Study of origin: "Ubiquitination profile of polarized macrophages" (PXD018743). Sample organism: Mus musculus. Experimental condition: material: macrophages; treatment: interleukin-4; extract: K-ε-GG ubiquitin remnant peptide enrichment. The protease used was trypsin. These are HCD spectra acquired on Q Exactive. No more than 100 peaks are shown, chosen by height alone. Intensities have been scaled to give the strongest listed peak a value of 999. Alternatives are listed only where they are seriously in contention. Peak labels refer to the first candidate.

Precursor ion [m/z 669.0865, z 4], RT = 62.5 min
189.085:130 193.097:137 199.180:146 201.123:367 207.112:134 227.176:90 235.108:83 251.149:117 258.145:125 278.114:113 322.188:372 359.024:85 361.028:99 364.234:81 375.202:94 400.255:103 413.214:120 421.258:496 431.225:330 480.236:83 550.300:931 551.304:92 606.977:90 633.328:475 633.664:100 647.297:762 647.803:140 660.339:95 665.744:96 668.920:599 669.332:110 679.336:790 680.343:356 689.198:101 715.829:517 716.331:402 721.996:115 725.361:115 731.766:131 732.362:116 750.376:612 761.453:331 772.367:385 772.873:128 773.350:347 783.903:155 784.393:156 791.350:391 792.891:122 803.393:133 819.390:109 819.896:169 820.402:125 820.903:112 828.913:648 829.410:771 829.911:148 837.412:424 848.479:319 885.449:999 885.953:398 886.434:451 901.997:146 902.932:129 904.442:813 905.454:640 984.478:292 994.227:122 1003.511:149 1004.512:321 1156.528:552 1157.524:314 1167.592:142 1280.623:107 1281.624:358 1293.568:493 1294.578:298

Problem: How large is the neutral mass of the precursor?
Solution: The neutral mass is 2672.317 Da, from (m/z − 1.00728) × 4.

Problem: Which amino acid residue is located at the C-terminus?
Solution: R (arginine).

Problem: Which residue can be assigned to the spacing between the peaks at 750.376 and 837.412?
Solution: The interval measures 87.036 and matches serine (S), residue mass 87.032.

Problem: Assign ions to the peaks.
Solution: 189.085 b2, 199.180 LL-CO internal, 207.112 b3-H2O++, 227.176 LL internal, 235.108 FS internal, 251.149 LH internal, 322.188 y2, 364.234 LLH internal, 413.214 b3-H2O, 421.258 y3, 431.225 b3, 550.300 y4, 551.304 y4 isotope, 647.297 y11++, 647.803 y11++ isotope, 679.336 y5, 680.343 y5 isotope, 715.829 y12++, 716.331 y12++ isotope, 732.362 y6-H2O, 750.376 y6, 772.367 y13++, 772.873 y13++ isotope, 773.350 b7-H2O, 791.350 b7, 819.390 y7-H2O, 819.896 y14-H2O++, 820.402 y14-H2O++ isotope, 820.903 y14-H2O++ 2nd isotope, 828.913 y14++, 829.410 y14++ isotope, 829.911 y14++ 2nd isotope, 837.412 y7, 885.449 y15++, 885.953 y15++ isotope, 886.434 b8-H2O, 904.442 b8, 984.478 y8, 1156.528 y10, 1157.524 y10 isotope, 1167.592 b21-H2O++, 1293.568 y11, 1294.578 y11 isotope

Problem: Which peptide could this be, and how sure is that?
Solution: STK(+114.04)SGDTLLLLHHGDFSAEEVFR
ID confidence: 0.99

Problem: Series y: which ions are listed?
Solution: y2, y3, y4, y5, y6, y7, y8, y10, y11, y12, y13, y14 and y15.

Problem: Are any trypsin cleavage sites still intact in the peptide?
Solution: No missed cleavages.

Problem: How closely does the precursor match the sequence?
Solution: The theoretical m/z is 669.0871, which gives an error of -1.0 ppm.

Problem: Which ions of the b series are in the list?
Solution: b2, b3, b7 and b8.